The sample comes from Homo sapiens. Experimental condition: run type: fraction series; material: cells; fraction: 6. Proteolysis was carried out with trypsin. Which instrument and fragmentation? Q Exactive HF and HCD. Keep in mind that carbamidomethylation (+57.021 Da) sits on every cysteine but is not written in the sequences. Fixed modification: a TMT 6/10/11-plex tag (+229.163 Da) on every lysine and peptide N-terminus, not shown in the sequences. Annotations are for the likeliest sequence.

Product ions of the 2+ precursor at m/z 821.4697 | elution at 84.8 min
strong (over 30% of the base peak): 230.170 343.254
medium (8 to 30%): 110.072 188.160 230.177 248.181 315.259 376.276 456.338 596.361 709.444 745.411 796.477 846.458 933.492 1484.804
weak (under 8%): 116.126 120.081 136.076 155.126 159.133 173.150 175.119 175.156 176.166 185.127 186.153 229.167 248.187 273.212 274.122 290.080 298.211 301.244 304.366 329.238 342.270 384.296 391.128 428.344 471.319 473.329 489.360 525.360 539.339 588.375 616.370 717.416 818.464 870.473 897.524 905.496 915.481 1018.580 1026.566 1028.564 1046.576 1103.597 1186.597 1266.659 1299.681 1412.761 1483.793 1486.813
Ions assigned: 376.276 y1; 539.339 y2; 596.361 y3; 709.444 y4; 796.477 y5; 897.524 y6; 1026.566 y7; 1186.597 y8; 1299.681 y9; 343.254 b1; 456.338 b2; 616.370 b3; 745.411 b4; 846.458 b5; 933.492 b6; 1046.576 b7; 1103.597 b8; 1266.659 b9; 915.481 b6-H2O; 1028.564 b7-H2O; 315.259 a1; 428.344 a2; 588.375 a3; 717.416 a4; 818.464 a5; 905.496 a6; 1018.580 a7; 274.122 int. LC; 290.080 int. CE; 391.128 int. CET; 136.076 immonium Y; 230.170 tag ion
Shortlist:
  LLCETSLGYK (confidence 0.99)
Precursor mass error: +2.1 ppm
Intensity explained: 71%
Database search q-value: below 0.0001
Residues whose order the peaks leave open: none